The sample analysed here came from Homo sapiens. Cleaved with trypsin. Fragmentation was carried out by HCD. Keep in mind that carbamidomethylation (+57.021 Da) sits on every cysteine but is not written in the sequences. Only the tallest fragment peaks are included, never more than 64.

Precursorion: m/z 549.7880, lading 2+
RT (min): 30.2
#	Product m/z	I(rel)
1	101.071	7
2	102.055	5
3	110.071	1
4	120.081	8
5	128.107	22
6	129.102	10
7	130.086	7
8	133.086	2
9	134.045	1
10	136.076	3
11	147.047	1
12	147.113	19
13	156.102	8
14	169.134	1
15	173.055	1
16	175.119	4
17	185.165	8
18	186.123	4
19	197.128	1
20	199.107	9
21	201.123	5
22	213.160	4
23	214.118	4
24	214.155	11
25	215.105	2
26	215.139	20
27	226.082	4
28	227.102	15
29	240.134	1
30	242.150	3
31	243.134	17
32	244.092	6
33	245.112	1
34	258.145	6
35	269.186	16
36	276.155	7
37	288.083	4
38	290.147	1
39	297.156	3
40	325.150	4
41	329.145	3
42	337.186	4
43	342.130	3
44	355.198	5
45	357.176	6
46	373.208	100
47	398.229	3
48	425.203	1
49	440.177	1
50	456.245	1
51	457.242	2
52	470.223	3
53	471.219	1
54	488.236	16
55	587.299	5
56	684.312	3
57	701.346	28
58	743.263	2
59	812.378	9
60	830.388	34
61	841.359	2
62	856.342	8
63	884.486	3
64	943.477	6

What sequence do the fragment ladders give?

The 2+ precursor ion, m/z 549.7880, has neutral mass 1097.561 Da.

Reading the y ions from the C-terminus, with water plus a proton (19.018) as the start:
y1 147.113: +128.095 = K
y2 276.155: +129.042 = E
y3 373.208: +97.053 = P
y4 488.236: +115.028 = D
y5 587.299: +99.063 = V
y6 701.346: +114.047 = N
y7 830.388: +129.042 = E
y8 943.477: +113.089 = L/I
MH+ minus the last y ion: 155.09 = L/I with the terminal +42.01

b-ion ladder, read starting at the N-terminus, from a single proton (1.007):
b1 156.102: +155.095 = L/I with the terminal +42.01
b2 269.186: +113.084 = L/I
b3 398.229: +129.043 = E

The matching peptide is [Acetyl]-LIENVDPEK; 1097.560 Da is its calculated mass. The masses do not tell L from I, so that choice is not read from the ladders.

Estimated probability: 0.99
Fragment ions: 147.113: y1; 276.155: y2; 373.208: y3; 488.236: y4; 587.299: y5; 701.346: y6; 830.388: y7; 943.477: y8; 156.102: b1; 269.186: b2; 398.229: b3; 129.102: y1-H2O; 130.086: y1-NH3; 258.145: y2-H2O; 355.198: y3-H2O; 470.223: y4-H2O; 812.378: y7-H2O; 128.107: a1; 186.123: internal NV-CO; 199.107: internal PE-CO; 214.118: internal NV; 215.105: internal VD; 215.139: internal IE-CO; 226.082: internal EN-H2O; 227.102: internal PE; 243.134: internal IE; 244.092: internal EN; 329.145: internal NVD; 342.130: internal DPE; 357.176: internal IEN; 456.245: internal IENV; 102.055: imm(E)